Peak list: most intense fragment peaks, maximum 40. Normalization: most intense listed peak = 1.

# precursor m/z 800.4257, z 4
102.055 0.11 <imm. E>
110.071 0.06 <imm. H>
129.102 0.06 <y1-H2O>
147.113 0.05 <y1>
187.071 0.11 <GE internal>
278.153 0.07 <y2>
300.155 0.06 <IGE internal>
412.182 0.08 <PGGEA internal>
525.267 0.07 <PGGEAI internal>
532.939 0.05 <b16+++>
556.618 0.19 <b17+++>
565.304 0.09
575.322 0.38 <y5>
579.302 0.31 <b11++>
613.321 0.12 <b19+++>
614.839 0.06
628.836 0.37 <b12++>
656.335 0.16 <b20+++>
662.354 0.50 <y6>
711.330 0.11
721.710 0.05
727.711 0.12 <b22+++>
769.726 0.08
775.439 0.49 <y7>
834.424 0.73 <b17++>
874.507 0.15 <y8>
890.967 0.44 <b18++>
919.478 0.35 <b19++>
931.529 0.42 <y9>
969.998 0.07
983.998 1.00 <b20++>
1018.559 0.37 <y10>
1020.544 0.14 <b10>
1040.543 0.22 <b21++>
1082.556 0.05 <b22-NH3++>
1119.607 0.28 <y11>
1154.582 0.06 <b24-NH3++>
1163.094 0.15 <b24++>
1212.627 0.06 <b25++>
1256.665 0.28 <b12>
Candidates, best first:
#1 GAPPRAHYAVHVPGGEAIGELTSGVLSPSLMK: firm
Molecular formula: C142H228N40O42S; Cleavages seen: 17 of 31; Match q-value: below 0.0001; From protein: Aminomethyltransferase (gcvT, B2UNH2); Position in protein: 290-321; Observed mass: 3197.674 Da; Stretches of unproven order: G1-V10, P13-E16, P28-L30

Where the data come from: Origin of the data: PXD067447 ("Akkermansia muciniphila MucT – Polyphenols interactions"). Sample organism: Akkermansia muciniphila ATCC BAA-835. Experimental condition: strain: MucT (ATCC BAA-835); material: cells; medium: basal medium; treatment: vehicle control; time: 12 h. The sample was digested using trypsin. Instrument: Orbitrap Exploris 480; fragmentation: HCD.